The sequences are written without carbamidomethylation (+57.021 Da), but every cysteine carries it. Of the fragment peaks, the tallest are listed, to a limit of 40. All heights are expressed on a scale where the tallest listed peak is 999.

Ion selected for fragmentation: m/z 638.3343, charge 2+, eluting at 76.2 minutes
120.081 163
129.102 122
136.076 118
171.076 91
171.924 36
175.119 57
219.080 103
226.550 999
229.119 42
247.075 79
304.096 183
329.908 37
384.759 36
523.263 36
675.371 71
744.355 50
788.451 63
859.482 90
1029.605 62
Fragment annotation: 675.371 is y7, 788.451 is y8 +I, 859.482 is y9 +A, 1029.605 is y11 +GL, 247.075 is b2 +DM, 304.096 is b3 +G, 129.102 is y1-H2O, 219.080 is a2
Proposed sequence: DMGLAIDIAGATK
How sure: high, 90%
Elemental formula: C54H94N14O19S
Bond coverage: 5 of 12
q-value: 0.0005
From protein: 3-hydroxyisobutyrate dehydrogenase (FOMPIDRAFT_1163438, S8E4X5)
Precursor neutral mass: 1274.654 Da

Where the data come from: Sample species: Fomitopsis pinicola. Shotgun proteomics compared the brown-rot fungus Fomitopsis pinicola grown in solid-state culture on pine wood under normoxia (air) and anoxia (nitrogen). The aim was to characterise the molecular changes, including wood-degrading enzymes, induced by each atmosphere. The digesting enzyme was trypsin. The data come from Orbitrap Exploris 480.